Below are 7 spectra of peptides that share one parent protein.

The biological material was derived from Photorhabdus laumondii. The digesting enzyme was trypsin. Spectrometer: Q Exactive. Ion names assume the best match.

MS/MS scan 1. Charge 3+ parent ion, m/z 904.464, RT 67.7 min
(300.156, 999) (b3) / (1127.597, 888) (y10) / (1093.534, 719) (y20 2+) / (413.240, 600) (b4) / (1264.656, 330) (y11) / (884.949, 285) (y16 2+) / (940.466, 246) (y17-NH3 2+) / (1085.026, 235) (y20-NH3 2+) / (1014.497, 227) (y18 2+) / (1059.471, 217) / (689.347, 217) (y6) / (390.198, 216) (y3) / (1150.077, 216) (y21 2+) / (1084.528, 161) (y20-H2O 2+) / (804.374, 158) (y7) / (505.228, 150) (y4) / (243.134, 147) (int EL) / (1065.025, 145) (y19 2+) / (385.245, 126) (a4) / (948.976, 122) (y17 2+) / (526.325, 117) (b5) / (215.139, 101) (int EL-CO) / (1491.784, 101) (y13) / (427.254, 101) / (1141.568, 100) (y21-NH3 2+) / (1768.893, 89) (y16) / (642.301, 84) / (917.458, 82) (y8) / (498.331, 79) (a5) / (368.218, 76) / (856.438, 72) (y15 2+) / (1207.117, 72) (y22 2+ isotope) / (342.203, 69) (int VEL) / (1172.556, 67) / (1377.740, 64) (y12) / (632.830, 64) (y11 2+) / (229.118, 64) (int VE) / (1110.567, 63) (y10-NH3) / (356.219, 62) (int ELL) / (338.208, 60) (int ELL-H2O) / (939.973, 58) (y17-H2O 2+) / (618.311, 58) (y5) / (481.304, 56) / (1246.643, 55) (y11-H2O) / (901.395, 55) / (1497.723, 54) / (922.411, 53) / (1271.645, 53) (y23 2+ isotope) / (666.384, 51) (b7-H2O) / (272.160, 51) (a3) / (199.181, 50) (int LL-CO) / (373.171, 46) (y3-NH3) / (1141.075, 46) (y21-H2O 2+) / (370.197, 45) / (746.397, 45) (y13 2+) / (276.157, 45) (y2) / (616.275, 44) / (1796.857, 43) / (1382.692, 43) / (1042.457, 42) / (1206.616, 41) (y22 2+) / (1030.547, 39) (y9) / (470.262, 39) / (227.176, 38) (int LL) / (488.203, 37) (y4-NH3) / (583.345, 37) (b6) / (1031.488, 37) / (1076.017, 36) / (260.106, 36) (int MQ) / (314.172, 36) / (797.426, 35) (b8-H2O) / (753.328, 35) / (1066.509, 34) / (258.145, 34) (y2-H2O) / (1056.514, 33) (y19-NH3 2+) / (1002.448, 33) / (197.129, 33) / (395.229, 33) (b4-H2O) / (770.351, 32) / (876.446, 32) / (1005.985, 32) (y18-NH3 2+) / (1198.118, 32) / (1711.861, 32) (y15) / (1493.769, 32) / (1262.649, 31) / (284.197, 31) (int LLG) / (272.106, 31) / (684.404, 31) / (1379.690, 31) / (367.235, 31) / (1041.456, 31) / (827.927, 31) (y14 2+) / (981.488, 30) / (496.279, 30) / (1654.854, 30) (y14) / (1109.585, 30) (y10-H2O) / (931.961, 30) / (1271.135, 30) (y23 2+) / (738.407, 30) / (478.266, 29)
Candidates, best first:
1) AVELLGTMQGGYNIHPLIDALDNEK (confidence 99%)

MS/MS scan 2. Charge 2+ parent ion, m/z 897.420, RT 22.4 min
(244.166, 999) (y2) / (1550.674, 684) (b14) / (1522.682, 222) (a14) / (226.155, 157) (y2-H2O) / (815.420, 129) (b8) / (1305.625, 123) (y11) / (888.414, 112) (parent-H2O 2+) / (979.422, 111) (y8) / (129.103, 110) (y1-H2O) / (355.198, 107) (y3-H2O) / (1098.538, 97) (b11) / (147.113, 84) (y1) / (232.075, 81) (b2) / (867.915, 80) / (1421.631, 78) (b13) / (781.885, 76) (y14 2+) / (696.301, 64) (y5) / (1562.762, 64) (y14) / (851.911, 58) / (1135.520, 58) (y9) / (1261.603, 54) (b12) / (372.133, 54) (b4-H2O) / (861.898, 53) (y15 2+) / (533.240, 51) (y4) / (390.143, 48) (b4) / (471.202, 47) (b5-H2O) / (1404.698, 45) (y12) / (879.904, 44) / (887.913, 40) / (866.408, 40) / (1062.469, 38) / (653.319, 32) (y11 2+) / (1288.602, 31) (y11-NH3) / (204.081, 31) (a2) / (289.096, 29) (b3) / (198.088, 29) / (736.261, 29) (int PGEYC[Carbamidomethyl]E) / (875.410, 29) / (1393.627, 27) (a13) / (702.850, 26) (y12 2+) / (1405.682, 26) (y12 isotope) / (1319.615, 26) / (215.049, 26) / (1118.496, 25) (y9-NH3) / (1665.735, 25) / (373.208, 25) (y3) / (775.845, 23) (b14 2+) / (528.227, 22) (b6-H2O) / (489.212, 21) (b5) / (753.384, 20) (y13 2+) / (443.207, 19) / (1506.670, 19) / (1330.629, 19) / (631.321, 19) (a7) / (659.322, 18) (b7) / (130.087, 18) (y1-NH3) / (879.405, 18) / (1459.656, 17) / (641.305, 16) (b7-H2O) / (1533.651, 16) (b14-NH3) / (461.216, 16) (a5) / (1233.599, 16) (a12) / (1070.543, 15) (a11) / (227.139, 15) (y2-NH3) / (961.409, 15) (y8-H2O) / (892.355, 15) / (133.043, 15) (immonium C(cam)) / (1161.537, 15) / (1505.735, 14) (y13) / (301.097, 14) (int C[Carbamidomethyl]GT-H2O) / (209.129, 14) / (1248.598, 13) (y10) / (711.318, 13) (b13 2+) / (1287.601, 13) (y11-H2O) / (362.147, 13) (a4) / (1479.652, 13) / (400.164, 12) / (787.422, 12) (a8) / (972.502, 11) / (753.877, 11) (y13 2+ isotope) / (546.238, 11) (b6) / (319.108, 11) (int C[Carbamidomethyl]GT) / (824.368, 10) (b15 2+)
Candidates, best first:
1) AC[Carbamidomethyl]GTVGIRPGEYC[Carbamidomethyl]EPK (confidence 99%)

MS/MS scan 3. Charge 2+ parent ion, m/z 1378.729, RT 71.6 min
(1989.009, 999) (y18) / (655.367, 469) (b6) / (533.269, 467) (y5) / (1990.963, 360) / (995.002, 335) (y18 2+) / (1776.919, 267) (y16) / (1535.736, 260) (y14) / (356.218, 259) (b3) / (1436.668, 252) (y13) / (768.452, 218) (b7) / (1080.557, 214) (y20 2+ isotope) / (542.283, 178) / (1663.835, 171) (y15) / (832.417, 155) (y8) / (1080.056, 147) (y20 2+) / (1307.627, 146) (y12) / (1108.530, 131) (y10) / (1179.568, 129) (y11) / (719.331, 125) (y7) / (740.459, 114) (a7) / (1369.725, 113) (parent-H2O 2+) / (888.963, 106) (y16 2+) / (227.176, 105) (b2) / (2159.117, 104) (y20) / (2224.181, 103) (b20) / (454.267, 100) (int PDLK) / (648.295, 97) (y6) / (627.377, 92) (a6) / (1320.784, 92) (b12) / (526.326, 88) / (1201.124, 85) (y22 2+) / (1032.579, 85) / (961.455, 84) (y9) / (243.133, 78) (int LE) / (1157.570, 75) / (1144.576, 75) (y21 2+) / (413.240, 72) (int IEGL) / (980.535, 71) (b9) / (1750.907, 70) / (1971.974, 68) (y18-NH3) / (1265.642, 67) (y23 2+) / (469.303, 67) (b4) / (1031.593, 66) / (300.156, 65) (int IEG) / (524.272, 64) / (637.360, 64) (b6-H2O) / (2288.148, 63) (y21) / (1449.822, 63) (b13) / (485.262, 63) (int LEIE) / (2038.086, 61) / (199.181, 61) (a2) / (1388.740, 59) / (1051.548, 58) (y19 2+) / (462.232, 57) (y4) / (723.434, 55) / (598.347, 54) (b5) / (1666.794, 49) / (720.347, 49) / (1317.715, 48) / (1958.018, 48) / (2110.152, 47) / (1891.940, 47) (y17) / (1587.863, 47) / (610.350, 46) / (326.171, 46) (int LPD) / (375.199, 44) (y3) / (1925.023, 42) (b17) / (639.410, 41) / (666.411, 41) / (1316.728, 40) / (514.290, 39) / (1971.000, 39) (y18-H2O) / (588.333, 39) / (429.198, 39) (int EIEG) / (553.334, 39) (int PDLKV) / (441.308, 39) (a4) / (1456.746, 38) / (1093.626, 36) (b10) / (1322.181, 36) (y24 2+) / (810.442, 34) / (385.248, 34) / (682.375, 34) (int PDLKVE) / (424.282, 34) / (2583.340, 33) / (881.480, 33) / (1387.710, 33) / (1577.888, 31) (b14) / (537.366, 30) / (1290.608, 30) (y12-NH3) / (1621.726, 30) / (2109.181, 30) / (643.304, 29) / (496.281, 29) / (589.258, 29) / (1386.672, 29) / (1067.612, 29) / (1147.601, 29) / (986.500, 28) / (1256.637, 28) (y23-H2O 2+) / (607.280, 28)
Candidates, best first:
1) ILEIEGLPDLKVEQAFELADASAER (confidence 99%)

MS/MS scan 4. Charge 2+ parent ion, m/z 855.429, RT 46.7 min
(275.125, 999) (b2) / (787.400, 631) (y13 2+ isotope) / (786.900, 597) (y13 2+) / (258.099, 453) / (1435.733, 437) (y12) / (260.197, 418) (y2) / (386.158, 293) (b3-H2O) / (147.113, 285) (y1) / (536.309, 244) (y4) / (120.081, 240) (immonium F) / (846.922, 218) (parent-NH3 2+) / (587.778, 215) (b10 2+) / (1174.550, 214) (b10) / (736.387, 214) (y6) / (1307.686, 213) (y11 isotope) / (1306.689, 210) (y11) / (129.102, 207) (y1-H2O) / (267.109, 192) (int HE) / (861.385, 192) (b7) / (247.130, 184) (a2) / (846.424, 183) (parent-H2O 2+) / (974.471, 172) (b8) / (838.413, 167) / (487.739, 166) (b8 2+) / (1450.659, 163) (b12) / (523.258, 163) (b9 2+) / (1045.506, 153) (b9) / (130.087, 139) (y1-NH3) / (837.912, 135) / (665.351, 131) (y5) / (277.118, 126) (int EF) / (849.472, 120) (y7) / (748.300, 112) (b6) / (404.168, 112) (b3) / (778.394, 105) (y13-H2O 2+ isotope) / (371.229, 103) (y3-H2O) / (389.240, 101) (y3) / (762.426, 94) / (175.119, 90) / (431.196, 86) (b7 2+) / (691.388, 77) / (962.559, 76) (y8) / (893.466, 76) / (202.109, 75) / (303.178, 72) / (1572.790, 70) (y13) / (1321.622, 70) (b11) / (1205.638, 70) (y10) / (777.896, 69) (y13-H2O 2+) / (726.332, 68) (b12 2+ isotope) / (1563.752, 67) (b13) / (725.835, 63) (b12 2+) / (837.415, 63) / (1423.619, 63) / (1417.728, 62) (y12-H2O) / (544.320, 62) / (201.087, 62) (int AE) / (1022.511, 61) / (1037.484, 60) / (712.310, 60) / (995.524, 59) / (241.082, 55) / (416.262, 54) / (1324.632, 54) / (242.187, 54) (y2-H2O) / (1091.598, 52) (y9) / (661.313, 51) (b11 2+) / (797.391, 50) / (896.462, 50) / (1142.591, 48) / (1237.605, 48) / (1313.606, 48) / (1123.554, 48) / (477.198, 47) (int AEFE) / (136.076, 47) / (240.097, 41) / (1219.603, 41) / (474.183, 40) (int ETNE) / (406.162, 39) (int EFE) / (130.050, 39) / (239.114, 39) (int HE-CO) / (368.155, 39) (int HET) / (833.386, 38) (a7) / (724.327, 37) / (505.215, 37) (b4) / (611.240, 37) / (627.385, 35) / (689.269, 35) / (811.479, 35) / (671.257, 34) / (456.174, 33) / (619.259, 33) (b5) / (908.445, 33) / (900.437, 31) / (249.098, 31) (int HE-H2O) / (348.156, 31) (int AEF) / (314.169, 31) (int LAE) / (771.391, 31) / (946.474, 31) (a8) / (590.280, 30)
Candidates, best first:
1) HHETNELLAEFELK (confidence 99%)

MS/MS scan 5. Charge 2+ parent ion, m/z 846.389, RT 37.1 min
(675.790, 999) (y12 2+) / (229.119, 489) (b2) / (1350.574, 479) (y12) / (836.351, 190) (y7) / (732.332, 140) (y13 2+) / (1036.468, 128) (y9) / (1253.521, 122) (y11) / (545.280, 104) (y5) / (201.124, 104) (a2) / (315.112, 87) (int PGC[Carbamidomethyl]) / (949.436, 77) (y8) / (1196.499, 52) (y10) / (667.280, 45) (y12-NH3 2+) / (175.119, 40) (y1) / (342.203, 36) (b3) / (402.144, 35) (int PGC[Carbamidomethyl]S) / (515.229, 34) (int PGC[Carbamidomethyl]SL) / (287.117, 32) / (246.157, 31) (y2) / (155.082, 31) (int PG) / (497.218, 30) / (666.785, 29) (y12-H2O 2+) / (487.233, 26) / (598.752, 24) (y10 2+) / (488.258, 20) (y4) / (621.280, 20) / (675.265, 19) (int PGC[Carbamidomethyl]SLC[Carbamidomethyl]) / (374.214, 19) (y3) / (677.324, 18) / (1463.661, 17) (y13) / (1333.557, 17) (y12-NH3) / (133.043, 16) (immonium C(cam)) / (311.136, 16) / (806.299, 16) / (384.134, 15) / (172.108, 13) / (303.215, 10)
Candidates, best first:
1) VEIPGC[Carbamidomethyl]SLC[Carbamidomethyl]MGNQAR (confidence 99%)

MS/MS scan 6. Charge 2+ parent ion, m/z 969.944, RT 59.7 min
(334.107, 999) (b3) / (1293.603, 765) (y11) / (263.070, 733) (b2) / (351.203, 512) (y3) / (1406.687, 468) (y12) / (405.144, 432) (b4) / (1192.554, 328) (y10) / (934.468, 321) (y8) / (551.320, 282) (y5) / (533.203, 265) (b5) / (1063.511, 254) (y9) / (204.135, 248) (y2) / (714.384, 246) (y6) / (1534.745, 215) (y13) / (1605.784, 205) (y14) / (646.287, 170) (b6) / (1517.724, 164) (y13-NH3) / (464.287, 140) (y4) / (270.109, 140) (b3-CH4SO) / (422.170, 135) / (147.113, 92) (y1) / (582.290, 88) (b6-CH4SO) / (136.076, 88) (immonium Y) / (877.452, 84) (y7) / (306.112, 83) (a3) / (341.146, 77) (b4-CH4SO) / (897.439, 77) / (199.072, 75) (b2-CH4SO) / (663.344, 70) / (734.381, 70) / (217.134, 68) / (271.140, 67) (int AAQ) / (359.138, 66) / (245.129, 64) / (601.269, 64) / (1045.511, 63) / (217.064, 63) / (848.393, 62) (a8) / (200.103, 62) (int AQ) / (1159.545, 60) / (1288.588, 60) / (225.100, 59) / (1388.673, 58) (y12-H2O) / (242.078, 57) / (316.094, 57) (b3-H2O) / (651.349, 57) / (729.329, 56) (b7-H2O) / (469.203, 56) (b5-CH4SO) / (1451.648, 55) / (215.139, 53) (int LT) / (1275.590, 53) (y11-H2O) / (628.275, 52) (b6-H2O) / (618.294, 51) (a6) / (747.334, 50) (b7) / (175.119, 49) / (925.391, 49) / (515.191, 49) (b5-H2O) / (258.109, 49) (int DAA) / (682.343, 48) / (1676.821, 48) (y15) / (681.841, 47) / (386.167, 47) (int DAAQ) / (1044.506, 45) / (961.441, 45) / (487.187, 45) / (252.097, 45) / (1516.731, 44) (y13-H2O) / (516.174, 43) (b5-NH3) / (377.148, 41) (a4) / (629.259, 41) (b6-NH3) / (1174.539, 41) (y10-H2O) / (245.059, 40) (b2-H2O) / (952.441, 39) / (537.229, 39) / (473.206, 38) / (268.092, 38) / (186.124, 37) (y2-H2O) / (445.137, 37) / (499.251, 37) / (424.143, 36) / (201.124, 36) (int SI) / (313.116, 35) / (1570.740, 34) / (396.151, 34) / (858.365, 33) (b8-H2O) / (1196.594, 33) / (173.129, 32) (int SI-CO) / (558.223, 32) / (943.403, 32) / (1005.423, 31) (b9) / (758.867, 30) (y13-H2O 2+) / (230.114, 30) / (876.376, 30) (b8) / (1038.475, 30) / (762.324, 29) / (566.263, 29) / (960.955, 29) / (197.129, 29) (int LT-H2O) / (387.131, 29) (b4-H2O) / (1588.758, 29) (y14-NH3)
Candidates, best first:
1) M[Oxidation]DAAQLTEEGYYSIFGK (confidence 99%)

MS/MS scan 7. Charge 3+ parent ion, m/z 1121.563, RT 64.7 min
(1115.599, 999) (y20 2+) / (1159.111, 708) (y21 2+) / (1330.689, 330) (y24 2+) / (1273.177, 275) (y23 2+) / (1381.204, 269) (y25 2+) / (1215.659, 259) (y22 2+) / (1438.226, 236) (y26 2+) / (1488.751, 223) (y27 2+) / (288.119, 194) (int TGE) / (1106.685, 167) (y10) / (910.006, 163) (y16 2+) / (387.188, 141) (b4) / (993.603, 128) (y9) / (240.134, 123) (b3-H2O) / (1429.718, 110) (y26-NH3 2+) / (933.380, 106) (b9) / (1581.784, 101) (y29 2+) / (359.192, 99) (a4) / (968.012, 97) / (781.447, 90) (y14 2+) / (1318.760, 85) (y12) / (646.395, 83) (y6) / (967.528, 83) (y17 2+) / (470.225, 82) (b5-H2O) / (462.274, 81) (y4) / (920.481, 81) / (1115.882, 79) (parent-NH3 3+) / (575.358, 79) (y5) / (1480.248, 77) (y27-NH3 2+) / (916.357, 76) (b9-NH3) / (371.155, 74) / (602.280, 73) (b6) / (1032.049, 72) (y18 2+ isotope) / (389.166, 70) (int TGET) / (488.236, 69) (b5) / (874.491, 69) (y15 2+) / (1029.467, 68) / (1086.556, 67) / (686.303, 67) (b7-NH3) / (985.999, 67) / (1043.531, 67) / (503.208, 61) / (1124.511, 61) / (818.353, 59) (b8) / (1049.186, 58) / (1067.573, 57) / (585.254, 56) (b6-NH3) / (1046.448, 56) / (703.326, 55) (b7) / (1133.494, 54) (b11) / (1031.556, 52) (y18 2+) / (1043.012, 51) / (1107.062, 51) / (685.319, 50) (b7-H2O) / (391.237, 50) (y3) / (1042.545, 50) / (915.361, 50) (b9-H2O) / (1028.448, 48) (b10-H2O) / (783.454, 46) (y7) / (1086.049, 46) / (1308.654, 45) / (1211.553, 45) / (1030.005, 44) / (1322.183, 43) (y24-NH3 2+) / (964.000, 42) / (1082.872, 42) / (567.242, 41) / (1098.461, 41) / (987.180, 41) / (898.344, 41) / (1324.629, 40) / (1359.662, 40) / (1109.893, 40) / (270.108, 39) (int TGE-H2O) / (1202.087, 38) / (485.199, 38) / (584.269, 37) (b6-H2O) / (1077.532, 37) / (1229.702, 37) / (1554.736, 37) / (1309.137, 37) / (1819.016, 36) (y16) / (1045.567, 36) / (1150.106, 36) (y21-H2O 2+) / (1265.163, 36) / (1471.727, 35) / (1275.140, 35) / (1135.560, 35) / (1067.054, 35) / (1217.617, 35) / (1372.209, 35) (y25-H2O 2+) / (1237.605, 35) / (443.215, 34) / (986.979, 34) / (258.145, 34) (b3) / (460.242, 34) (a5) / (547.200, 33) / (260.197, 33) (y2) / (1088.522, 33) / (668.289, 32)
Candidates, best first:
1) VTGETNTDDLSPAQDAWSRPDIPLHALAMLK (confidence 99%)

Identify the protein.
Aconitate hydratase B (acnB, A0A6L9JHQ3).

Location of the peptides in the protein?
AVELLGTMQGGYNIHPLIDALDNEK (86-110), VTGETNTDDLSPAQDAWSRPDIPLHALAMLK (173-203), HHETNELLAEFELK (318-331), ACGTVGIRPGEYCEPK (392-407), ILEIEGLPDLKVEQAFELADASAER (578-602), MDAAQLTEEGYYSIFGK (743-759), VEIPGCSLCMGNQAR (764-778).

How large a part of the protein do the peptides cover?
covered=143; length=865 residues; coverage=17%